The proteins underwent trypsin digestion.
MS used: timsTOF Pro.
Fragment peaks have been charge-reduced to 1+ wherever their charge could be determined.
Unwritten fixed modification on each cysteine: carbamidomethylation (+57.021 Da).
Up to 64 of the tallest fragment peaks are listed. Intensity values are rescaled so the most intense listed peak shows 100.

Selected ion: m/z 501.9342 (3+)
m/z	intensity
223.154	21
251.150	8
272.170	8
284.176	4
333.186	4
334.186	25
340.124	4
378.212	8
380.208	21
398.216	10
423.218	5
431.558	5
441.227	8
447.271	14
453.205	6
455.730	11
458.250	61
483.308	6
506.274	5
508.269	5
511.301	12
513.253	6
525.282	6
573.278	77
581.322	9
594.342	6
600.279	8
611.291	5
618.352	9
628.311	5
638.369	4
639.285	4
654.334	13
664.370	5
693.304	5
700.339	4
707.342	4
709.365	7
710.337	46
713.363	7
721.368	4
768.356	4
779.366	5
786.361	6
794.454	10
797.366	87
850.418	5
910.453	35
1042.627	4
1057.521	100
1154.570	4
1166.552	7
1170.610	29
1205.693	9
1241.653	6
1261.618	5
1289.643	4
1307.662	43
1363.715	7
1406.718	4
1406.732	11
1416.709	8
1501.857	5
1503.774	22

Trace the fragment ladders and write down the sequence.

The neutral mass of the precursor (m/z 501.9342, 3+) is 1502.781 Da.

y ladder, starting at 19.018 for water plus a proton, read from the C-terminus:
y2 272.170: +253.152 = perhaps P + R (order unknown)
y3 458.250: +186.080 = W
y4 573.278: +115.028 = D
y5 710.337: +137.059 = H
y6 797.366: +87.029 = S
y7 910.453: +113.087 = L/I
y8 1057.521: +147.068 = F
y9 1170.610: +113.089 = L/I
y10 1307.662: +137.052 = H
y11 1406.732: +99.070 = V
Gap from the last y ion to MH+: 97.06 = P

Starting from a proton (1.007), the b series reads from the N-terminus:
b? 334.186: +333.179 = a gap of unknown composition
b? 447.271: +113.085 = L/I
b? 594.342: +147.071 = F
b? 794.454: +200.112 = perhaps L/I + S, or T + V (order unknown)

Sequence with mass gaps: PVHLFLSHDW<253.152>. Mass does not tell L from I, so L stands for either.

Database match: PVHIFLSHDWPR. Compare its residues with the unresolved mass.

Gap 253.152 -> PR (253.154)
The peptide's calculated mass is 1502.778 Da.

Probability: 0.99
Fragment matches:
y8	1057.521
y6	797.366
y4	573.278
y3	458.250
y5	710.337
y10	1307.662
y7	910.453
y9	1170.610
b3	334.186
int HI-CO	223.154
b4	447.271
y10^2+	654.334
int HIFL	511.301
y11	1406.732
y7^2+	455.730
b7	794.454
int HIF	398.216
int HI	251.150
y3-NH3	441.227
y2	272.170
b5	594.342
y5-NH3	693.304
y10-H2O	1289.643
int SHD	340.124